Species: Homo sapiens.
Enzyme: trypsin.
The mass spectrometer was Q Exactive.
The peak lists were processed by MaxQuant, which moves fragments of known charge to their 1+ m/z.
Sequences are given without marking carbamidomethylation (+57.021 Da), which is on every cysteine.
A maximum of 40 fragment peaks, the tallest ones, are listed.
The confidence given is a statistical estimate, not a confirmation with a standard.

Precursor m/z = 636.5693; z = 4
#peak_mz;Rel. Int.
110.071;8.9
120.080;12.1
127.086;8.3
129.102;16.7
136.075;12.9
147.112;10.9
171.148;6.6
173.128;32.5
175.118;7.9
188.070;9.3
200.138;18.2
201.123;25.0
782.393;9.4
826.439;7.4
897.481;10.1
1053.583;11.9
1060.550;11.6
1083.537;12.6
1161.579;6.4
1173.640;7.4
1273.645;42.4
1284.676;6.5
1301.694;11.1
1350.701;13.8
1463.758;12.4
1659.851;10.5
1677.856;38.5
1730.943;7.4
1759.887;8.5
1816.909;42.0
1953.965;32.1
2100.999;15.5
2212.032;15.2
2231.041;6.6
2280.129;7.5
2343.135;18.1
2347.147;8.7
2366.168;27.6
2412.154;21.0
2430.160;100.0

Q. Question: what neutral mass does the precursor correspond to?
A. The m/z less the proton mass (1.00728), all multiplied by 4, is 2542.248 Da.

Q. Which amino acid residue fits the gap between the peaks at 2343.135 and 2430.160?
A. Difference 87.025, in line with serine (S) (residue mass 87.032).

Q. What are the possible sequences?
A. ISIEM[Oxidation]HGTLEDQLSHLRQYEK (confident)

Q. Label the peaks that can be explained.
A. 110.071 H immonium | 129.102 y1-H2O | 136.075 Y immonium | 147.112 y1 | 173.128 a2 | 201.123 b2 | 1060.550 y8 | 1173.640 y9 | 1284.676 y10-NH3 | 1301.694 y10 | 1759.887 y14 | 1816.909 y15 | 1953.965 y16 | 2100.999 y17 | 2212.032 y18-H2O | 2343.135 y19 | 2366.168 y20-CH4SO | 2412.154 y20-H2O | 2430.160 y20

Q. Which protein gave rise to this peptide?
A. Alpha-actinin-1 (ACTN1, P12814), residues 656 to 676.

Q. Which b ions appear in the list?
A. b2.

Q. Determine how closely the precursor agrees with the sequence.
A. With a calculated m/z of 636.5694, the error comes to -0.2 ppm.

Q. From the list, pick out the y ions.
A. y1, y8, y9, y10, y14, y15, y16, y17, y19 and y20.